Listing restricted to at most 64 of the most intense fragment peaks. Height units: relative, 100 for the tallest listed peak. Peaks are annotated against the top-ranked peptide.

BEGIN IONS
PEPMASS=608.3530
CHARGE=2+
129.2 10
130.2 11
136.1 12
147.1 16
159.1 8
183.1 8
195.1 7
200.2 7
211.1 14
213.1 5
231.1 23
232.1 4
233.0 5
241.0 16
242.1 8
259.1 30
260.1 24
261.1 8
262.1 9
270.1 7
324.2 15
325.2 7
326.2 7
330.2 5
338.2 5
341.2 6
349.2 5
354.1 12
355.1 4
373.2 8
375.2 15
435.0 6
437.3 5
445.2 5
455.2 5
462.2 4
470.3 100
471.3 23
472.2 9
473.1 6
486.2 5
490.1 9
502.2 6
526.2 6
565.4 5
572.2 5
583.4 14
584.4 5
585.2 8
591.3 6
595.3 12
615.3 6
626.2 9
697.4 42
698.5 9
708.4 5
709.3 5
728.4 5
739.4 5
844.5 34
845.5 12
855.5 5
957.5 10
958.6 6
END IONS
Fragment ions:
129.2 y1-H2O
147.1 y1
231.1 a2
241.0 b2-H2O
259.1 b2
260.1 y2
349.2 y6++
354.1 b3-H2O
373.2 y3
470.3 y4
471.3 y4 iso1
565.4 y5-H2O
583.4 y5
584.4 y5 iso1
615.3 b5-H2O
697.4 y6
698.5 y6 iso1
728.4 b6-H2O
844.5 y7
845.5 y7 iso1
957.5 y8
958.6 y8 iso1
Proposed peptides: {"EELFNIPILK": "very high"}
PTMs: none
Mass error: +0.3 ppm
Matched intensity: 58%
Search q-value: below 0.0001
From protein: 1-acyl-sn-glycerol-3-phosphate acyltransferase (Tery_1819, Q114J8)
Residues: 75-84
Protein's organism: Trichodesmium erythraeum
Observed mass: 1214.691 Da

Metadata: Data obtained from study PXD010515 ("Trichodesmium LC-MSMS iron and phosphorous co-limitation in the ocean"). The sample derives from Trichodesmium erythraeum IMS101. The sample: strain: IMS101. Proteolytic enzyme: trypsin. The mass spectrometer was Orbitrap Fusion. Fragment tolerance: 0.5 m/z.